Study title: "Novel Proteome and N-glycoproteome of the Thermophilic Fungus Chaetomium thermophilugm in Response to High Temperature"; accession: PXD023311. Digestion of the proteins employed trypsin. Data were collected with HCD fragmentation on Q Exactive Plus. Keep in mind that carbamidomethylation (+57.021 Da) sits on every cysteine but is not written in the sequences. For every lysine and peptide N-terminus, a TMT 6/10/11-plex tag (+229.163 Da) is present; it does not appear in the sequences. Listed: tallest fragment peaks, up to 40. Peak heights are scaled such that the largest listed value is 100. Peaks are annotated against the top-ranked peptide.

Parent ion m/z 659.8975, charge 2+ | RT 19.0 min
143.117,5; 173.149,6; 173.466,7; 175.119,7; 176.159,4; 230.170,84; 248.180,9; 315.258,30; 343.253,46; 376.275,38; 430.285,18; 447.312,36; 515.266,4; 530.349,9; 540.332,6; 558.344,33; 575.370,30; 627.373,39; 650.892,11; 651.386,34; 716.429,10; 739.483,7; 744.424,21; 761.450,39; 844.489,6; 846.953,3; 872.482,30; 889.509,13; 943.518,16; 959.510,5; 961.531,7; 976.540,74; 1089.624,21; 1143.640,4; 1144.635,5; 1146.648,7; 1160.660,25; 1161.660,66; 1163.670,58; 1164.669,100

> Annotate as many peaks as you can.
376.275 [y1+], 447.312 [y2+], 575.370 [y3+], 761.450 [y4+], 889.509 [y5+], 976.540 [y6+], 343.253 [b1+], 430.285 [b2+], 558.344 [b3+], 744.424 [b4+], 872.482 [b5+], 943.518 [b6+], 959.510 [y6-NH3+], 540.332 [b3-H2O+], 315.258 [a1+], 530.349 [a3+], 716.429 [a4+], 844.489 [a5+], 650.892 [prec-H2O++], 651.386 [prec-NH3++], 230.170 [tag ion]

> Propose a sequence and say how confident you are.
- ISQWQAK | 0.99

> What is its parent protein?
Eukaryotic translation initiation factor 3 subunit H (CTHT_0031570, G0S4M8, Chaetomium thermophilum), residues 484 to 490.

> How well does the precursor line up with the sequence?
A theoretical m/z of 659.8978 puts the error at -0.5 ppm.

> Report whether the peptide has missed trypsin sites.
Missed cleavages: none.